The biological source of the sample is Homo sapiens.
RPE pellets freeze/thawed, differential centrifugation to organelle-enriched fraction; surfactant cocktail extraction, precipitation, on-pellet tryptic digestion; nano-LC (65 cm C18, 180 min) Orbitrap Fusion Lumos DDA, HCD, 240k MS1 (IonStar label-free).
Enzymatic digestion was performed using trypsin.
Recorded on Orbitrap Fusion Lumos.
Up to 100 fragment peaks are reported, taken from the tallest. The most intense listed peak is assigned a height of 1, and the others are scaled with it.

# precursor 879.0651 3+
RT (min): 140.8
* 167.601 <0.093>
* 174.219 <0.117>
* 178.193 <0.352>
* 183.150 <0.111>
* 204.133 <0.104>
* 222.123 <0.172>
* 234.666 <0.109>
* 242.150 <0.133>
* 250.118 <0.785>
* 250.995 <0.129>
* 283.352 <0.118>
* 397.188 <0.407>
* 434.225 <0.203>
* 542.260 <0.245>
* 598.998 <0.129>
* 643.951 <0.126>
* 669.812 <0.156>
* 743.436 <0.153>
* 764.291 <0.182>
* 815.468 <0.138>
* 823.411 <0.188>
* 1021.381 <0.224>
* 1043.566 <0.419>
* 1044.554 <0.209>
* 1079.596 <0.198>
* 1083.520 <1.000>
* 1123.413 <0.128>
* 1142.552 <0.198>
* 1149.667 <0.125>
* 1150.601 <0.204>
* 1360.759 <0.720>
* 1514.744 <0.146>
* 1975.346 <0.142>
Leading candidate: DMQEM(+15.99)LQEPSFSLPYWNFATGK 0.35; DM(+15.99)QEMLQEPSFSLPYWNFATGK 0.20
Localization is not certain.
Precursor neutral mass: 2634.173 Da
Identified fragments (first sequence): y2 204.133, y9++ 542.260, b6 764.291, y7 823.411, b8 1021.381, y9 1083.520